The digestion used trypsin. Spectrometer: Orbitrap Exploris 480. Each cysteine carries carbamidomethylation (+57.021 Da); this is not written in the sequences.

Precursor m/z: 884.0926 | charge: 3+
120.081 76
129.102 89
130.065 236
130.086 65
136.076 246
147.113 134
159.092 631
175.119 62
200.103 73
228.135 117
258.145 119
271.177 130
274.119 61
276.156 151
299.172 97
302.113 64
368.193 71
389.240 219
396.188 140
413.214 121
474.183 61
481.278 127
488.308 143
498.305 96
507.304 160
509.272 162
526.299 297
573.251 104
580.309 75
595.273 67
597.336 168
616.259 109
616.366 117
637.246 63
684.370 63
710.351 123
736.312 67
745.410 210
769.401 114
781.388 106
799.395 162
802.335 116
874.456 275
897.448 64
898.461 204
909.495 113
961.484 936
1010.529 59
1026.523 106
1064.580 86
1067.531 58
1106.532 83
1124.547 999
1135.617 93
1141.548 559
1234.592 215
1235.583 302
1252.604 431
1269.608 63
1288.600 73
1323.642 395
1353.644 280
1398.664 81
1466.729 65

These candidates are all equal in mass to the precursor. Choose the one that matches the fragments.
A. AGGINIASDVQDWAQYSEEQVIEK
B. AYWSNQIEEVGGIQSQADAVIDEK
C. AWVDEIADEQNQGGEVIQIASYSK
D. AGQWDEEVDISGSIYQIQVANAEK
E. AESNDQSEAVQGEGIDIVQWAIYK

Select A (AGGINIASDVQDWAQYSEEQVIEK). For the b and y ions, the match counts are 21 for A, 2 for B, 2 for C, 2 for D and 3 for E.

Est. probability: 99%
What each peak is:
147.113 y1
276.156 y2
389.240 y3
488.308 y4
616.366 y5
745.410 y6
874.456 y7
961.484 y8
1124.547 y9
1252.604 y10
1323.642 y11
299.172 b4
413.214 b5
526.299 b6
597.336 b7
684.370 b8
799.395 b9
898.461 b10
1026.523 b11
1141.548 b12
1398.664 b14
129.102 y1-H2O
130.086 y1-NH3
258.145 y2-H2O
1106.532 y9-H2O
1234.592 y10-H2O
1235.583 y10-NH3
396.188 b5-NH3
509.272 b6-NH3
580.309 b7-NH3
781.388 b9-H2O
271.177 a4
498.305 a6
200.103 internal AQ
228.135 internal IN
274.119 internal DW-CO
302.113 internal DW
474.183 internal SEEQ
136.076 Y immonium
159.092 W immonium